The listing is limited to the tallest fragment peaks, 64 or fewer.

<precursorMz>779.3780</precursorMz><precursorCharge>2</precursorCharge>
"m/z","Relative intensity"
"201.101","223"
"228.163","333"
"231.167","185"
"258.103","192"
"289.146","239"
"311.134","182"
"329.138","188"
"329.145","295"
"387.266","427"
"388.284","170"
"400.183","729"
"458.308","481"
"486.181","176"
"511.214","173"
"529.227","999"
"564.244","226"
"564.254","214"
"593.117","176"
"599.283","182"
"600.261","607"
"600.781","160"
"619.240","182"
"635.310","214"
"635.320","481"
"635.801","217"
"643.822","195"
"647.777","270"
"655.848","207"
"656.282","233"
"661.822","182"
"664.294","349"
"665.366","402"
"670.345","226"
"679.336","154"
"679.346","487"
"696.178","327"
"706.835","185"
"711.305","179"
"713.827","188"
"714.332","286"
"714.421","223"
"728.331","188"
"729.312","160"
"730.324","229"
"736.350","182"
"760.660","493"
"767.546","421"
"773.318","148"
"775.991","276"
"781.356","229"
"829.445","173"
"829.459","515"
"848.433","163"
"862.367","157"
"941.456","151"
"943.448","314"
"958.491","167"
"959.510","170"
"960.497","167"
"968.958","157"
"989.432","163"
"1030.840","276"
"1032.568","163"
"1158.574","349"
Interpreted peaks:
231.17  y(2)
387.27  y(3)
458.31  y(4)
714.42  y(6)
829.46  y(7)
958.49  y(8)
1158.57  y(10)
643.82  y(11)++
679.34  y(12)++
400.18  b(4)
529.23  b(5)
600.26  b(6)
729.31  b(7)
664.29  b(12)++
713.83  b(13)++
941.46  y(8)-NH3
635.31  y(11)-NH3++
670.35  y(12)-H2O++
511.21  b(5)-H2O
711.31  b(7)-H2O
311.13  int(EAQ-H2O)
329.15  int(EAQ)
714.33  b(13)++ isotope
Possible sequences:
* AEAQEAEDQQARVL: 0.99
Elemental formula: C63H104N20O26 | Error: -1.0 ppm | Bonds covered: 11 of 13 | Neutral mass: 1556.741 Da | Residues the ladder does not order: A1-E2

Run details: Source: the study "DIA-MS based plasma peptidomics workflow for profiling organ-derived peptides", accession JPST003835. Sample origin: Mus musculus. No digest: the peptides were measured without adding a protease. Run on timsTOF HT.